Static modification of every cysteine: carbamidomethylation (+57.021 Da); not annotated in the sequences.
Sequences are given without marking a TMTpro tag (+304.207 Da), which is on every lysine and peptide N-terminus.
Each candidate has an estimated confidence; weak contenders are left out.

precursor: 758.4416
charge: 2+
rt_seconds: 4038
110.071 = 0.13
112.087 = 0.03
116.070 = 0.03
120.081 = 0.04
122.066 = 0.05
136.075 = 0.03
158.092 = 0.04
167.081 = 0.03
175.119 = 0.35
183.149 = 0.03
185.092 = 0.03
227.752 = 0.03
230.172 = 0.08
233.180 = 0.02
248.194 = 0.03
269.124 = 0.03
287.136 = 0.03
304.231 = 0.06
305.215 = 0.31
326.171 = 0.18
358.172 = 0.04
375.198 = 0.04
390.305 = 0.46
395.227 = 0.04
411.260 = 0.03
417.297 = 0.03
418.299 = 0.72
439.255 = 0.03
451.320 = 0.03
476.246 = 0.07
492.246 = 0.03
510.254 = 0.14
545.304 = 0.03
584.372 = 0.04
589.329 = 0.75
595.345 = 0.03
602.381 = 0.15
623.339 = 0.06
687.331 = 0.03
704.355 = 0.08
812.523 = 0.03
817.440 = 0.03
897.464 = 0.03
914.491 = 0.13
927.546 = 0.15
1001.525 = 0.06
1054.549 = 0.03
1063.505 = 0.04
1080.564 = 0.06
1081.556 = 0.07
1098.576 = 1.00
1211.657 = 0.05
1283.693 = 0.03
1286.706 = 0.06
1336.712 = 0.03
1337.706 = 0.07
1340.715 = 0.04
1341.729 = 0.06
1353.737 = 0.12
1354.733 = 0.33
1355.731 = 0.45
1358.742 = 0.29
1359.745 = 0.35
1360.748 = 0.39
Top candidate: LPSPLDITAER (99%)
Elemental formula: C61[13C]7H115N15[15N]2O21 | Monoisotopic mass: 1514.8629 Da | Precursor mass error: +3.8 ppm | Intensity explained: 63% | Cleavages seen: 9 of 10 | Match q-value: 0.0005 | Precursor neutral mass: 1514.869 Da | Residues the ladder does not order: A9-E10
Fragment matches: 112.087 [imm R-NH3] | 158.092 [y1-NH3] | 167.081 [PS-H2O internal] | 175.119 [y1] | 185.092 [PS internal] | 287.136 [y2-NH3] | 305.215 [intact tag] | 326.171 [PLD internal] | 358.172 [y3-NH3] | 375.198 [y3] | 390.305 [a1] | 395.227 [PSPL internal] | 418.299 [b1] | 439.255 [PLDI internal] | 476.246 [y4] | 510.254 [PSPLD internal] | 584.372 [b3-H2O] | 589.329 [y5] | 602.381 [b3] | 623.339 [PSPLDI internal] | 687.331 [y6-NH3] | 704.355 [y6] | 812.523 [b5] | 817.440 [y7] | 897.464 [y8-NH3] | 914.491 [y8] | 927.546 [b6] | 1001.525 [y9] | 1080.564 [y10-H2O] | 1081.556 [y10-NH3] | 1098.576 [y10]

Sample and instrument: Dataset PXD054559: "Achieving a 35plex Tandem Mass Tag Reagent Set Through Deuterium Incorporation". The sample material stems from Homo sapiens. Peptides were produced with trypsin as the protease. Precursor fragmentation: HCD.